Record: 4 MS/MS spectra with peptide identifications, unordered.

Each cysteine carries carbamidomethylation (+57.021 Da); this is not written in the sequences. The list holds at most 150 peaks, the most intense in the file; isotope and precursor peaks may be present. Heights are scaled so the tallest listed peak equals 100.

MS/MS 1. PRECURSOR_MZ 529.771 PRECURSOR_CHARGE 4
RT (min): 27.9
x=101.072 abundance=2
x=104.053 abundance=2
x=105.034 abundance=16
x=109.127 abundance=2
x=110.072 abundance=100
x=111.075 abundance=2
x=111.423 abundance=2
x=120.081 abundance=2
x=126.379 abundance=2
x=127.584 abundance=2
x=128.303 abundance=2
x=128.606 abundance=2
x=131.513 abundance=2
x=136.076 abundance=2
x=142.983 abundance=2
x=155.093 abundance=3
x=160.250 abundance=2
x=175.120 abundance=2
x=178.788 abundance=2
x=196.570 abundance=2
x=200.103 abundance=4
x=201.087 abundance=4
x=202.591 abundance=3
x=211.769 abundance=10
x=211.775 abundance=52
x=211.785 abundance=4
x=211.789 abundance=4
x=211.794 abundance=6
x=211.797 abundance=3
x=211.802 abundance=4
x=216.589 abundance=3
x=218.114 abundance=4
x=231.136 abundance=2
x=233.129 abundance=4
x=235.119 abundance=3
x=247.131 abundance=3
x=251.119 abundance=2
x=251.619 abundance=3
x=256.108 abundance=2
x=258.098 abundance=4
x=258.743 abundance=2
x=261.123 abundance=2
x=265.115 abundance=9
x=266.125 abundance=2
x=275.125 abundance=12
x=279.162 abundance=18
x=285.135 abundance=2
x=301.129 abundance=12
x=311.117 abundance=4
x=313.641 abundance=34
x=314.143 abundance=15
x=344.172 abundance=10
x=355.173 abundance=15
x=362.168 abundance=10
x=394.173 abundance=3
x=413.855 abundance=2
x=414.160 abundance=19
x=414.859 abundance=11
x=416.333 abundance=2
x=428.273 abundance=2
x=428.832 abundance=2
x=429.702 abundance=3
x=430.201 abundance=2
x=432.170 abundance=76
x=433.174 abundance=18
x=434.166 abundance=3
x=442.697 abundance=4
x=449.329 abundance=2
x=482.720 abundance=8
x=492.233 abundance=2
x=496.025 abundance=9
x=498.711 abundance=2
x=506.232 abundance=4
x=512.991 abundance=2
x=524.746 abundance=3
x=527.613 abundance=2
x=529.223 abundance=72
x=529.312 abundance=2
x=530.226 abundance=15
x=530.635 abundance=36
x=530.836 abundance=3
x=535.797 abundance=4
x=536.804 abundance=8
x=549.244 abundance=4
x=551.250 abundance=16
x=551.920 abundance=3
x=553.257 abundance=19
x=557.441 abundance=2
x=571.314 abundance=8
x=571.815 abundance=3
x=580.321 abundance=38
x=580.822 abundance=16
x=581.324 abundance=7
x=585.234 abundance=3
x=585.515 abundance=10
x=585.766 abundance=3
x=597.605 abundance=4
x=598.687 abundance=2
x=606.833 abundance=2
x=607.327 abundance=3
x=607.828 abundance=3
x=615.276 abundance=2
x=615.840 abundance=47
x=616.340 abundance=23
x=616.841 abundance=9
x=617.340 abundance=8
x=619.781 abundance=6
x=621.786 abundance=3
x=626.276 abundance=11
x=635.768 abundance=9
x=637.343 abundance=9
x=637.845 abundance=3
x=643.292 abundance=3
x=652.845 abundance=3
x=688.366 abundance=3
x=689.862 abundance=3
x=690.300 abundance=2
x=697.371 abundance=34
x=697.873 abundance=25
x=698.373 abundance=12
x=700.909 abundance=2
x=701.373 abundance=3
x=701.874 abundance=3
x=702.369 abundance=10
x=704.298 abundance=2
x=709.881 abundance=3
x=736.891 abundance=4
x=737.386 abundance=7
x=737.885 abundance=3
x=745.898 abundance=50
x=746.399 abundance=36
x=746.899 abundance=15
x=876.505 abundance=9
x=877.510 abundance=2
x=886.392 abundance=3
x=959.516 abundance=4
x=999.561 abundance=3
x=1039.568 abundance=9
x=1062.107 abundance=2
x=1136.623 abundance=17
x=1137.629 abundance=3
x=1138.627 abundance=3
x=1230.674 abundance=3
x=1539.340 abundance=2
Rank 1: HYMPPPYASLTRPLHHQA - secure, 99%
Chemical formula: C97H142N28O24S
Matched peaks:
- 101.07: Q immonium
- 104.05: M immonium
- 110.07: H immonium
- 111.08: H immonium isotope
- 136.08: Y immonium
- 200.10: y2-H2O
- 201.09: y2-NH3
- 216.59: b3(2+)
- 218.11: y2
- 233.13: internal PY-CO
- 247.13: internal HH-CO
- 256.11: b4-H2O(2+)
- 261.12: internal PY
- 265.12: b4(2+)
- 266.13: internal HQ
- 275.13: internal HH
- 301.13: b2
- 313.64: b5(2+)
- 314.14: b5(2+) isotope
- 355.17: y3
- 362.17: b6(2+)
- 414.16: b3-H2O
- 432.17: b3
- 433.17: b3 isotope
- 492.23: y4
- 536.80: y9(2+)
- 571.31: y10-H2O(2+)
- 571.82: y10-H2O(2+) isotope
- 580.32: y10(2+)
- 580.82: y10(2+) isotope
- 581.32: y10(2+) 2nd isotope
- 606.83: y11-H2O(2+)
- 607.33: y11-NH3(2+)
- 607.83: y11-NH3(2+) isotope
- 615.84: y11(2+)
- 616.34: y11(2+) isotope
- 616.84: y11(2+) 2nd isotope
- 617.34: y11(2+) 3rd isotope
- 626.28: b5
- 688.37: y12-H2O(2+)
- 697.37: y12(2+)
- 697.87: y12(2+) isotope
- 698.37: y12(2+) 2nd isotope
- 702.37: y6
- 736.89: y13-H2O(2+)
- 737.39: y13-NH3(2+)
- 737.89: y13-NH3(2+) isotope
- 745.90: y13(2+)
- 746.40: y13(2+) isotope
- 746.90: y13(2+) 2nd isotope
- 886.39: b7
- 959.52: y8
- 1230.67: y11

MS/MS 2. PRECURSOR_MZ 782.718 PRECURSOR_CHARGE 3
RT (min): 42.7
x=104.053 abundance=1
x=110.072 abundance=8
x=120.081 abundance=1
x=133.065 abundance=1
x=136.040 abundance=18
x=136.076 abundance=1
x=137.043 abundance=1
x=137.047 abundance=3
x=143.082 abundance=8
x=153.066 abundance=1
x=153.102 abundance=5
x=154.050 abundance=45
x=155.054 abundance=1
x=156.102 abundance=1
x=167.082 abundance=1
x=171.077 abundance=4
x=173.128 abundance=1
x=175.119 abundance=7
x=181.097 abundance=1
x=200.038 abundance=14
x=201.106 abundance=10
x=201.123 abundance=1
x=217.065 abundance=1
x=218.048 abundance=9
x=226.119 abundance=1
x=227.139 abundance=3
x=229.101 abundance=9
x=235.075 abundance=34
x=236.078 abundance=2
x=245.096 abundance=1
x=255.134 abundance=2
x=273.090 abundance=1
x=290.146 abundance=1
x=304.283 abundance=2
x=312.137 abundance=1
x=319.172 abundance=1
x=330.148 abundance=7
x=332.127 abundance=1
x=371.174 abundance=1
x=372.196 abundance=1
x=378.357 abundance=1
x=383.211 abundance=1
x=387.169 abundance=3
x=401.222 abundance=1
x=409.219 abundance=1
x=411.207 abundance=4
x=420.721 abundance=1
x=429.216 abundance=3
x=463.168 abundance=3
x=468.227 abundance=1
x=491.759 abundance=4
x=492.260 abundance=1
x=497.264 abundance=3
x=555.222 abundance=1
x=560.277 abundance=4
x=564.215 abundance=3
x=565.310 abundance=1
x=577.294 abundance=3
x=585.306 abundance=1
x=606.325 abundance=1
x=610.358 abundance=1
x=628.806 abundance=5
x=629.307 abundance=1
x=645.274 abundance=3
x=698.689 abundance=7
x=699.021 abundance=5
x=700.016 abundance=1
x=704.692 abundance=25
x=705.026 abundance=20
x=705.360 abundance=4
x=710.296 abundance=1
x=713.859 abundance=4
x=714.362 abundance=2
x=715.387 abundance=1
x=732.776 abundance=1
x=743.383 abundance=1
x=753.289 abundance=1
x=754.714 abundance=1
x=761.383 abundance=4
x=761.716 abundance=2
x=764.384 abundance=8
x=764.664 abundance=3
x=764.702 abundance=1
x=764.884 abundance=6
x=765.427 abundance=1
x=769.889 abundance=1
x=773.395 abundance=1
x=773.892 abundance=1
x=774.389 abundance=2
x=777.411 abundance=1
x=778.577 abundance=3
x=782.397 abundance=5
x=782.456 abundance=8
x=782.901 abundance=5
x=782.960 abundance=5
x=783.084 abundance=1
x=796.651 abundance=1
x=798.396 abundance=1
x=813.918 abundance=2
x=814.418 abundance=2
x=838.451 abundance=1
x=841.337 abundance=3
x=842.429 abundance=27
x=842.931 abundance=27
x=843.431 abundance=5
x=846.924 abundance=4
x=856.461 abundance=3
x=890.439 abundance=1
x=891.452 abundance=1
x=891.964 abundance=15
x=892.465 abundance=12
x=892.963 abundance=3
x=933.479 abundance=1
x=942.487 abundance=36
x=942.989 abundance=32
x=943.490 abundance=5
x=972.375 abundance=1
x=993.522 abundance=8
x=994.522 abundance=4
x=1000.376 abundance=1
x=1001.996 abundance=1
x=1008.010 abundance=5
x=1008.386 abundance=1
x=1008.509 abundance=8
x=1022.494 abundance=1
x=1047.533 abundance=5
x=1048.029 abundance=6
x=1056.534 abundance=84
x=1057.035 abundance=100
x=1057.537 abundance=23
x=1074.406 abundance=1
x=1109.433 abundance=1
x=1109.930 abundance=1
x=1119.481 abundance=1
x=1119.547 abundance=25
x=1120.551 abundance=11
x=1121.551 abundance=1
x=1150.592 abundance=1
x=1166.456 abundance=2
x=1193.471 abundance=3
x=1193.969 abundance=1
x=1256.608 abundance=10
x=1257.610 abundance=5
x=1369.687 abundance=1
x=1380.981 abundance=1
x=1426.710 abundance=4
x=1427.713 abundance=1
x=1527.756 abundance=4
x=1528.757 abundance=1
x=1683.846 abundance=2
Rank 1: SM[Oxidation]PMTVGVTGIHPMNSISSLDR - secure, 99%
Chemical formula: C97H164N28O33S3
Matched peaks:
- 104.05: M immonium
- 110.07: H immonium
- 171.08: b2-CH4SO
- 173.13: internal TV-CO
- 175.12: y1
- 201.11: internal PM-CO
- 201.12: internal TV
- 217.07: b2-H2O
- 229.10: internal PM
- 235.08: b2
- 236.08: b2 isotope
- 245.10: internal M[Oxidation]P
- 290.15: y2
- 312.14: internal PMT-H2O
- 330.15: internal PMT
- 332.13: b3
- 409.22: internal TGIH
- 429.22: internal PMTV
- 463.17: b4
- 560.28: y10(2+)
- 564.22: b5
- 577.29: y5
- 585.31: internal PMTVGV
- 628.81: y11(2+)
- 629.31: y11(2+) isotope
- 645.27: b6-H2O
- 704.69: y20(3+)
- 705.03: y20(3+) isotope
- 705.36: y20(3+) 2nd isotope
- 713.86: y13(2+)
- 714.36: y13(2+) isotope
- 761.38: precursor-CH4SO(3+)
- 761.72: precursor-CH4SO(3+) isotope
- 764.38: y14(2+)
- 764.88: y14(2+) isotope
- 777.41: y7
- 813.92: y15(2+)
- 814.42: y15(2+) isotope
- 842.43: y16(2+)
- 842.93: y16(2+) isotope
- 843.43: y16(2+) 2nd isotope
- 891.45: y8
- 891.96: y17(2+)
- 892.47: y17(2+) isotope
- 892.96: y17(2+) 2nd isotope
- 933.48: y18-H2O(2+)
- 942.49: y18(2+)
- 942.99: y18(2+) isotope
- 943.49: y18(2+) 2nd isotope
- 1008.01: y19(2+)
- 1008.51: y19(2+) isotope
- 1022.49: y9
- 1047.53: y20-H2O(2+)
- 1048.03: y20-H2O(2+) isotope
- 1056.53: y20(2+)
- 1057.04: y20(2+) isotope
- 1057.54: y20(2+) 2nd isotope
- 1119.55: y10
- 1120.55: y10 isotope
- 1121.55: y10 2nd isotope
- 1256.61: y11
- 1257.61: y11 isotope
- 1369.69: y12
- 1426.71: y13
- 1427.71: y13 isotope
- 1527.76: y14
- 1528.76: y14 isotope
- 1683.85: y16

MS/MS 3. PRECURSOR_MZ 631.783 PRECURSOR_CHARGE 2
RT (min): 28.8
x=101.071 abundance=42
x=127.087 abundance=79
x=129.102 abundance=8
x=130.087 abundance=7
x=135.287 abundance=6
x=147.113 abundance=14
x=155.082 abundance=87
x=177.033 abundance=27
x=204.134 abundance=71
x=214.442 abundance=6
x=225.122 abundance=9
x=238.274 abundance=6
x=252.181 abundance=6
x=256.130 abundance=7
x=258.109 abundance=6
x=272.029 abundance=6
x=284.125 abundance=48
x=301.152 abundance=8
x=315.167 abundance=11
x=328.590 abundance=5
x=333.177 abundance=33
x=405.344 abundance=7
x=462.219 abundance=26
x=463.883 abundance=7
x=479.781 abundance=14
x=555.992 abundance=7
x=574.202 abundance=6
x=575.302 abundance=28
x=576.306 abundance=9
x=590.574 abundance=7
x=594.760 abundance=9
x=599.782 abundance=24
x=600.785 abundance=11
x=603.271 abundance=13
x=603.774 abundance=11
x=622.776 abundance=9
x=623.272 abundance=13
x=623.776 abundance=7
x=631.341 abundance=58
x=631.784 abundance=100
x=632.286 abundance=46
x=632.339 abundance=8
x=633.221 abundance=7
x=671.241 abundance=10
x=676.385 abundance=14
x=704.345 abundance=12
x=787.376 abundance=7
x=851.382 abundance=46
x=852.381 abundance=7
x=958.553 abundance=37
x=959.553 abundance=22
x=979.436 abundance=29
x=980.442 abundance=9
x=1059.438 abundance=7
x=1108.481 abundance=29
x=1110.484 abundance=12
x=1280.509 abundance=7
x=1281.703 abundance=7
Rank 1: GPEQM[Oxidation]ELEEGK - secure, 99%
Chemical formula: C51H83N13O22S
Matched peaks:
- 101.07: Q immonium
- 127.09: a2
- 129.10: y1-H2O
- 130.09: y1-NH3
- 147.11: y1
- 155.08: b2
- 204.13: y2
- 256.13: a3
- 258.11: internal EQ
- 284.13: b3
- 315.17: y3-H2O
- 333.18: y3
- 462.22: y4
- 575.30: y5
- 576.31: y5 isotope
- 594.76: y10-NH3(2+)
- 599.78: precursor-CH4SO(2+)
- 603.27: y10(2+)
- 603.77: y10(2+) isotope
- 622.78: precursor-H2O(2+)
- 623.27: precursor-NH3(2+)
- 623.78: precursor-NH3(2+) isotope
- 631.78: precursor(2+)
- 632.29: precursor(2+) isotope
- 704.35: y6
- 851.38: y7
- 852.38: y7 isotope
- 979.44: y8
- 980.44: y8 isotope
- 1059.44: b9
- 1108.48: y9

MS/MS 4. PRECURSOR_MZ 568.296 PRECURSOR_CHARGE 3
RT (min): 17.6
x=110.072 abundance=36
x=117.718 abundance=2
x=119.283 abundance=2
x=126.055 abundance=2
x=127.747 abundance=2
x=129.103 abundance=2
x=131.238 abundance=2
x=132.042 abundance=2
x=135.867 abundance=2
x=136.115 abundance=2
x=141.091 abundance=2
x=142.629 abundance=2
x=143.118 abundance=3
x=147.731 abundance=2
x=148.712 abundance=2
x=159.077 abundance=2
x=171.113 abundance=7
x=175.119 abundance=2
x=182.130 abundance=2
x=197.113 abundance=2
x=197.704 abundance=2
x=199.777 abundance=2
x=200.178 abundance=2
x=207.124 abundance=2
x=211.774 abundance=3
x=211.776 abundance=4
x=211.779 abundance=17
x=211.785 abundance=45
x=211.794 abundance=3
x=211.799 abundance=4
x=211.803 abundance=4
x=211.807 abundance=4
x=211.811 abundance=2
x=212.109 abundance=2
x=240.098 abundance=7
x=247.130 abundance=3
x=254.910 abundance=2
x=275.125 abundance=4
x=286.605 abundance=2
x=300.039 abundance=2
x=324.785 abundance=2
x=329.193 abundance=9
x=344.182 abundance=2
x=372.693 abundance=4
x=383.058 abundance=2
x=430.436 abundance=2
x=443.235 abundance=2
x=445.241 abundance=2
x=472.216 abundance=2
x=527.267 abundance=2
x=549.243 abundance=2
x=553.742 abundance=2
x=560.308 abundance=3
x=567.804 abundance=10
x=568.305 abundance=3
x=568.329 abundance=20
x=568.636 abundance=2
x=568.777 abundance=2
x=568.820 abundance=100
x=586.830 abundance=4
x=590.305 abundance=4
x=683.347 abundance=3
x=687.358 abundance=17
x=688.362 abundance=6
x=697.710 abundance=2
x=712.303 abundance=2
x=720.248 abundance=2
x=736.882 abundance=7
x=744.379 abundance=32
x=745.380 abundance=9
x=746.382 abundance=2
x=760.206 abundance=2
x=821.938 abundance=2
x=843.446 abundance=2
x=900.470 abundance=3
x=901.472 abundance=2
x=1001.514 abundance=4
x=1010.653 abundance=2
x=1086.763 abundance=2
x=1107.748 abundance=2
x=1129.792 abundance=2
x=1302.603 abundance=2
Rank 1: [Carbamyl]-LTSQTKTGVGPFNPGR - probable, 90%
Chemical formula: C73H119N23O24
Matched peaks:
- 129.10: a1
- 175.12: y1
- 329.19: y3
- 344.18: y6(2+)
- 372.69: y7(2+)
- 443.24: y4
- 445.24: internal SQTK
- 590.31: y5
- 687.36: y6
- 688.36: y6 isotope
- 744.38: y7
- 745.38: y7 isotope
- 746.38: y7 2nd isotope
- 843.45: y8
- 900.47: y9
- 901.47: y9 isotope
- 1001.51: y10

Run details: The analysed material came from Homo sapiens. For these spectra the fragmentation method was HCD.